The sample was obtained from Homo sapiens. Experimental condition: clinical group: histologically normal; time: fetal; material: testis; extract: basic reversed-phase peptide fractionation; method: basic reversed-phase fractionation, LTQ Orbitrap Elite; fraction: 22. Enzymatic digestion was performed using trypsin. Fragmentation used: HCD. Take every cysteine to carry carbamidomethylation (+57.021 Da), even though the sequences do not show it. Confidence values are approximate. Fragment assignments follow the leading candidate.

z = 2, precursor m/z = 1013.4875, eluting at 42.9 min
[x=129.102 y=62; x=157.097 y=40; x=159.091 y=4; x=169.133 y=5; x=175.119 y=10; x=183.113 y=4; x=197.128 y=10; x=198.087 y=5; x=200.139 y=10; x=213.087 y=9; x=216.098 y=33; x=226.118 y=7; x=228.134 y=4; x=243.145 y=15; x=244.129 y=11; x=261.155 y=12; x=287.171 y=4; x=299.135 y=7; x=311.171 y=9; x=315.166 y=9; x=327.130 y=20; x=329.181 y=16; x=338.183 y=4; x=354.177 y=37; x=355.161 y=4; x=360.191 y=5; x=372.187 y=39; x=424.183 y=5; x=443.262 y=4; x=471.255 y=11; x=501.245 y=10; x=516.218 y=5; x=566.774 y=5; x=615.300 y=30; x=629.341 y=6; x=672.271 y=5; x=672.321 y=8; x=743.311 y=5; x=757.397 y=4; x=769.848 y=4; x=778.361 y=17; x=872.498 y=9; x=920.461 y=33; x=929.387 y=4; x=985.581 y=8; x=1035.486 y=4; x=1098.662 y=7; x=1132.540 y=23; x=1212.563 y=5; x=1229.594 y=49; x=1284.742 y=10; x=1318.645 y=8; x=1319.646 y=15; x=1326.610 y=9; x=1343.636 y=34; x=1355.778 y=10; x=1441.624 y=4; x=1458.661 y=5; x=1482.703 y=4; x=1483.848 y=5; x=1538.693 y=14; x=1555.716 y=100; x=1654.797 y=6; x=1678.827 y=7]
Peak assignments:
m/z 129.10: a1
m/z 157.10: b1
m/z 169.13: internal-VP-28
m/z 175.12: y1
m/z 197.13: internal-VP
m/z 198.09: internal-SQ-18
m/z 200.14: internal-QV-28
m/z 213.09: internal-PD
m/z 216.10: internal-SQ
m/z 226.12: b2-18
m/z 228.13: internal-QV
m/z 244.13: b2
m/z 315.17: internal-SQV
m/z 327.13: internal-PDN
m/z 338.18: y2
m/z 354.18: b3-18
m/z 355.16: b3-17
m/z 372.19: b3
m/z 424.18: internal-PDNP
m/z 443.26: a4
m/z 471.26: b4
m/z 501.25: y3
m/z 566.77: y8^2
m/z 615.30: y9^2
m/z 629.34: y4
m/z 672.32: y10^2
m/z 757.40: y5
m/z 769.85: y12-17^2
m/z 778.36: y12^2
m/z 920.46: y6
m/z 1035.49: y7
m/z 1132.54: y8
m/z 1212.56: y9-17
m/z 1229.59: y9
m/z 1326.61: y10-17
m/z 1343.64: y10
m/z 1441.62: y11-17
m/z 1458.66: y11
m/z 1538.69: y12-17
m/z 1555.72: y12
m/z 1654.80: y13
Peptide: [+43.0058]-LSQVPDNPPDYQKYYR - near certain
PTMs: carbamylation on the N-terminus
Molecular formula: C91H132N24O29
Precursor error: +0.6 ppm
Intensity explained: 80%
Backbone bonds with an ion: 15 of 15
Protein: Lanosterol synthase (LSS, P48449)
Position in protein: 420-435
Taxon: Homo sapiens
Measured neutral mass: 2024.960 Da
Residues the ladder does not order: none